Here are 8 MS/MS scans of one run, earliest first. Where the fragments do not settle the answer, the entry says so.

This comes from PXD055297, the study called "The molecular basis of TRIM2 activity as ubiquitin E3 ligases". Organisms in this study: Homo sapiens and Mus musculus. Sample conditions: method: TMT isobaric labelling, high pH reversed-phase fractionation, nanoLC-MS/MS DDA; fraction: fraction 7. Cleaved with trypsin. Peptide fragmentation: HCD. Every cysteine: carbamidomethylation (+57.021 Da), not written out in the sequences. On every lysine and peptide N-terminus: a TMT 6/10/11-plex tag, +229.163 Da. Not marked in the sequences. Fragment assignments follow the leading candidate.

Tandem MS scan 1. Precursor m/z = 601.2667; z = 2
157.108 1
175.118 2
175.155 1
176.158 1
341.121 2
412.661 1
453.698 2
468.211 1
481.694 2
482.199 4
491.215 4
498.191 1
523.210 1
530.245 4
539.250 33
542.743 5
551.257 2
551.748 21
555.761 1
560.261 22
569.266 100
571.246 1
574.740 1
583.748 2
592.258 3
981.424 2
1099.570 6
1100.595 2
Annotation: nothing assigned
Call: not identified

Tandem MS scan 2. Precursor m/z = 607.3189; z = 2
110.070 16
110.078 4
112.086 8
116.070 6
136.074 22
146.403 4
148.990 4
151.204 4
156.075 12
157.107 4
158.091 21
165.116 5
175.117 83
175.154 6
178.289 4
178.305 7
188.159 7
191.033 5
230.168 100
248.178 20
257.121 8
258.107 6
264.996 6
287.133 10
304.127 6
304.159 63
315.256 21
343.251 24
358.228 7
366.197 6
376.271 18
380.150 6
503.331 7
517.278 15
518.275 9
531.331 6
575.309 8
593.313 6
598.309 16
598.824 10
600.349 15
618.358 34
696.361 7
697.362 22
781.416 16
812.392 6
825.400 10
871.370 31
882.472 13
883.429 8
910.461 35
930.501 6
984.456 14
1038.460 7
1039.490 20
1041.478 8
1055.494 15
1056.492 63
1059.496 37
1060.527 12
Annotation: 175.117 y1 +R | 304.159 y2 +E | 871.370 y7 | 343.251 b1 +I | 531.331 b3 +ST | 618.358 b4 +S | 781.416 b5 +Y | 910.461 b6 +E | 157.107 y1-H2O | 158.091 y1-NH3 | 287.133 y2-NH3 | 600.349 b4-H2O | 315.256 a1 | 503.331 a3 | 882.472 a6 | 598.309 parent-H2O++ | 112.086 R-NH3 immonium | 136.074 Y immonium | 230.168 intact tag
Call: ISTSYEER (confidence 70%)

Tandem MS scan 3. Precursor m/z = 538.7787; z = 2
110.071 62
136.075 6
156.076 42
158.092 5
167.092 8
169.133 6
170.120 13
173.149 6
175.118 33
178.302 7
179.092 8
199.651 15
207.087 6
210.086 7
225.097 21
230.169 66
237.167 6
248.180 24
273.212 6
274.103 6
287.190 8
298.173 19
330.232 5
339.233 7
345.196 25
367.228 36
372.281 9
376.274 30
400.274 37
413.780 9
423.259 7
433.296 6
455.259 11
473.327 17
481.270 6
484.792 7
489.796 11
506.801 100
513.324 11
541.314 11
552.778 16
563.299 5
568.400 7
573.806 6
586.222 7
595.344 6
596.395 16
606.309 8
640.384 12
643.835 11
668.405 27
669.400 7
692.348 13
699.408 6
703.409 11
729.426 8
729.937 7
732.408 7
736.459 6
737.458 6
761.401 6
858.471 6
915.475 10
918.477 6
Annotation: nothing assigned
Call: none found

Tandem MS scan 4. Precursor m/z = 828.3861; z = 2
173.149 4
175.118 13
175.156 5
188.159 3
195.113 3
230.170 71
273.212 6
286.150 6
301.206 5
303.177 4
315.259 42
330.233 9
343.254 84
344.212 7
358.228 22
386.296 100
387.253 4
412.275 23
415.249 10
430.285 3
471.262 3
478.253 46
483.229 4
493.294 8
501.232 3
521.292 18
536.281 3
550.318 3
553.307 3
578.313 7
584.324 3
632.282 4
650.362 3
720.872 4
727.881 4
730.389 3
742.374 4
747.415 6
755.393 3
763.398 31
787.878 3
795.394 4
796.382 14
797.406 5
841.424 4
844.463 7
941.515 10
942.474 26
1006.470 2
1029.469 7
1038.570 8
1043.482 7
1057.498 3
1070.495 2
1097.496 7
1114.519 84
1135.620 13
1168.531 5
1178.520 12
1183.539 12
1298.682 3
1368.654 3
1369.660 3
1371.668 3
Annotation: nothing assigned
Call: no reliable match

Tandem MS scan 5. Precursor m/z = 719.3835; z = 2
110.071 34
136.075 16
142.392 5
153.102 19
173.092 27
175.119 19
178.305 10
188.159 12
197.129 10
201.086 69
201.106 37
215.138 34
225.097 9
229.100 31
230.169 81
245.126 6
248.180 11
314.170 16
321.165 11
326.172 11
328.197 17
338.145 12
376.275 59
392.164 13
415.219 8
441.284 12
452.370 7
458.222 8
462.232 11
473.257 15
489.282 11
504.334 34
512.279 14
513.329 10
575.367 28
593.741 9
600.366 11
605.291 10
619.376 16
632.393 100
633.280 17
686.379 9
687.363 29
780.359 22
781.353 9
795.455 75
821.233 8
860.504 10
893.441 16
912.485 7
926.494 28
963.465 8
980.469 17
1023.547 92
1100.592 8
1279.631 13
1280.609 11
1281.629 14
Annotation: nothing assigned
Call: unknown

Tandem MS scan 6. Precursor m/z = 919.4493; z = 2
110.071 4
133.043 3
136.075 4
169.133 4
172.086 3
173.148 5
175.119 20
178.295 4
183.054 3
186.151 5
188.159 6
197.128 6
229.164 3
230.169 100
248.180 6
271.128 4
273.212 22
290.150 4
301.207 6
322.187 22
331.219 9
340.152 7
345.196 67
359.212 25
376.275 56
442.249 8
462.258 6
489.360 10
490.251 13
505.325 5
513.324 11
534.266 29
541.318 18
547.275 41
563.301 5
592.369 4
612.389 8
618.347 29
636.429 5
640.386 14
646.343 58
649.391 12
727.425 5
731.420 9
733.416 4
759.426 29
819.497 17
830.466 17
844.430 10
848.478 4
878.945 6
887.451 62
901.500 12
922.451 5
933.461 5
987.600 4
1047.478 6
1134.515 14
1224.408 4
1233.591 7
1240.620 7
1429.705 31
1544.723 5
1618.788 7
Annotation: 175.119 y1 +R | 322.187 y2 +F | 345.196 b1 +D | 442.249 b2 +P | 541.318 b3 +V | 640.386 b4 +V | 534.266 y4-CH4SO | 1047.478 y9-CH4SO | 1134.515 y10-CH4SO | 1233.591 y11-CH4SO | 1429.705 y13-CH4SO | 513.324 a3 | 612.389 a4 | 887.451 parent-CH4SO++ | 230.169 intact tag
Call: DPVVSNGNLDM(+15.99)EFR (confidence 85%)

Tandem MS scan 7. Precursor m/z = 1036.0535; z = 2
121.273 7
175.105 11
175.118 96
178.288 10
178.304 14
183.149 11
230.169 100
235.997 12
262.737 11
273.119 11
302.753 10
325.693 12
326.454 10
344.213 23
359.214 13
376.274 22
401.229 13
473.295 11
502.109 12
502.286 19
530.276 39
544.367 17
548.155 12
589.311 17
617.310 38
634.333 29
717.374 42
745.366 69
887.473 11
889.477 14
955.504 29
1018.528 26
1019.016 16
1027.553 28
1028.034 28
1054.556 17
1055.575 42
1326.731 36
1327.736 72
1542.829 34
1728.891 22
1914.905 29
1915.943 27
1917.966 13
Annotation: nothing assigned
Call: unidentified

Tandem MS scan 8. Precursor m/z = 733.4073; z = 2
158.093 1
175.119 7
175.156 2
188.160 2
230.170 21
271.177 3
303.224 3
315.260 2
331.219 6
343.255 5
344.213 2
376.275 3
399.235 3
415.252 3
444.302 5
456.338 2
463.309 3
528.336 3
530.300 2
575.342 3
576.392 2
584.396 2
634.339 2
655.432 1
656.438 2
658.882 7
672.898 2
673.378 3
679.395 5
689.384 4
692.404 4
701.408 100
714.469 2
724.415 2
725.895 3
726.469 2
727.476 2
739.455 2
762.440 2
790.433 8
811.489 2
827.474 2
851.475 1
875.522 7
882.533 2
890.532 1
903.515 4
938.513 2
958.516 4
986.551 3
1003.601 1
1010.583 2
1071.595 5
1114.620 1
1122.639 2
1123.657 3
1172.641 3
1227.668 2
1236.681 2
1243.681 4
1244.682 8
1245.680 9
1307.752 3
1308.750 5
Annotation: 175.119 y1 +R | 331.219 b1 +T | 444.302 b2 +L | 575.342 b3 +M | 689.384 b4 +N | 790.433 b5 +T | 903.515 b6 +I | 158.093 y1-NH3 | 271.177 y2-NH3 | 399.235 y3-NH3 | 827.474 y7-CH4SO | 958.516 y8-CH4SO | 1071.595 y9-CH4SO | 986.551 b7-CH4SO | 1114.620 b8-CH4SO | 303.224 a1 | 762.440 a5 | 875.522 a6 | 701.408 parent-CH4SO++ | 230.170 intact tag
Call: TLMNTIM(+15.99)QLR (confidence 85%)
Likely co-fragmented peptide: LLQAAYLSK (2+), giving 376.275 y1 | 456.338 b2 | 463.309 y2 | 576.392 y3 | 584.396 b3 | 655.432 b4 | 726.469 b5 | 739.455 y4